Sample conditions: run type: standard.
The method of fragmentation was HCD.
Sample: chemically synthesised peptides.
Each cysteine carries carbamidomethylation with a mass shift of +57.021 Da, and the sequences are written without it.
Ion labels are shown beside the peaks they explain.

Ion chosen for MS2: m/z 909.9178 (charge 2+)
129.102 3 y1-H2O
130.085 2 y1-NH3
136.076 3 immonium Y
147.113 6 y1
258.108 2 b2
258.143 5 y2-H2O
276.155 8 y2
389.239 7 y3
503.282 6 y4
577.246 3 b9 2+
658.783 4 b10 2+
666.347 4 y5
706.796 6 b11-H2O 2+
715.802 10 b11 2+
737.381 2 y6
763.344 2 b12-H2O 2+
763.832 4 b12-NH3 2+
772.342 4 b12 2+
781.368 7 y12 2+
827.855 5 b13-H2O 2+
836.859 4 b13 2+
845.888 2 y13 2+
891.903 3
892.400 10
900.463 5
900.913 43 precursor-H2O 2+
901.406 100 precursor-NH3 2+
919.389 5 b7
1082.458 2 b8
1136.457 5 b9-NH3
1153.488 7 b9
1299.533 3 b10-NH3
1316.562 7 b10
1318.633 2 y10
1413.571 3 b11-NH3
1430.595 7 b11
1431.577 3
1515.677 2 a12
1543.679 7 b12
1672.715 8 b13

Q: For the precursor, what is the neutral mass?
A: 1817.821 Da, obtained as 2 × (m/z − 1.00728).

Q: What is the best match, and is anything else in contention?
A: QENEFRDYAYNLEK
Chance of being right: 99%
Close rivals: none found

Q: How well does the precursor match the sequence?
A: We calculate m/z 909.9183, so the error is -0.5 ppm.